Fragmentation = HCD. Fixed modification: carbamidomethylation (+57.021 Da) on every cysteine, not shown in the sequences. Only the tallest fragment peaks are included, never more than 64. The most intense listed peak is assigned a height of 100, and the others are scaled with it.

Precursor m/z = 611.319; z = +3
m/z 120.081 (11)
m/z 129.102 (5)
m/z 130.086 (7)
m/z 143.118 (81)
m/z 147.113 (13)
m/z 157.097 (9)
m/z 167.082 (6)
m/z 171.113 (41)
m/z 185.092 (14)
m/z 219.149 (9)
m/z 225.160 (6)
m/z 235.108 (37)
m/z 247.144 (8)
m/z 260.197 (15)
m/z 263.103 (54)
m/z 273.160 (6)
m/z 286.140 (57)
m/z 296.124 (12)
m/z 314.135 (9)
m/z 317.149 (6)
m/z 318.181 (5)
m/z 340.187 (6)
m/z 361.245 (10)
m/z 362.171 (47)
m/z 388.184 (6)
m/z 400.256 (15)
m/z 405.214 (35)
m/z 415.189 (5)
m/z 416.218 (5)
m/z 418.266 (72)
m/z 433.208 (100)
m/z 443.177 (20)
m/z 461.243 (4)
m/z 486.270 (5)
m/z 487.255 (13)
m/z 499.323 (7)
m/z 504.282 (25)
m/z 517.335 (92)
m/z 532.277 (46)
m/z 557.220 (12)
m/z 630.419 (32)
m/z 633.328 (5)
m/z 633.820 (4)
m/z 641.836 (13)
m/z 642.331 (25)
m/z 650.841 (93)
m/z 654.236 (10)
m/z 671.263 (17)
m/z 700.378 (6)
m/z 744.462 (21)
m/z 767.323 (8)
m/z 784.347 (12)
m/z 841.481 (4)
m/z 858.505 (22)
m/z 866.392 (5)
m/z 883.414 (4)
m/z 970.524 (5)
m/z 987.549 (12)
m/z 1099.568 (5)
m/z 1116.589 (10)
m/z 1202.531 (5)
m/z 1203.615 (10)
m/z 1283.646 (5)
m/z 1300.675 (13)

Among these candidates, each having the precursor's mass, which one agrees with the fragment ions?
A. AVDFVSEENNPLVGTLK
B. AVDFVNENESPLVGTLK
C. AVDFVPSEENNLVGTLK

Which one? C, AVDFVPSEENNLVGTLK. Matched b and y fragment ions: 14 for A, 14 for B and 19 for C.

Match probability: 99%
Annotation: {"147.113": "y1", "260.197": "y2", "361.245": "y3", "418.266": "y4", "517.335": "y5", "630.419": "y6", "744.462": "y7", "858.505": "y8", "987.549": "y9", "1116.589": "y10", "1203.615": "y11", "1300.675": "y12", "650.841": "y12^2", "700.378": "y13^2", "171.113": "b2", "286.140": "b3", "433.208": "b4", "532.277": "b5", "1202.531": "b11", "129.102": "y1-18", "130.086": "y1-17", "400.256": "y4-18", "499.323": "y5-18", "841.481": "y8-17", "970.524": "y9-17", "1099.568": "y10-17", "1283.646": "y12-17", "641.836": "y12-18^2", "642.331": "y12-17^2", "143.118": "a2", "405.214": "a4", "504.282": "a5", "157.097": "int VG", "167.082": "int PS-18", "185.092": "int PS", "219.149": "int FV-28", "235.108": "int DF-28", "247.144": "int FV", "263.103": "int DF", "296.124": "int PSE-18", "314.135": "int PSE", "362.171": "int VDF", "443.177": "int PSEE", "461.243": "int VDFV", "557.220": "int PSEEN", "671.263": "int PSEENN", "120.081": "imm F"}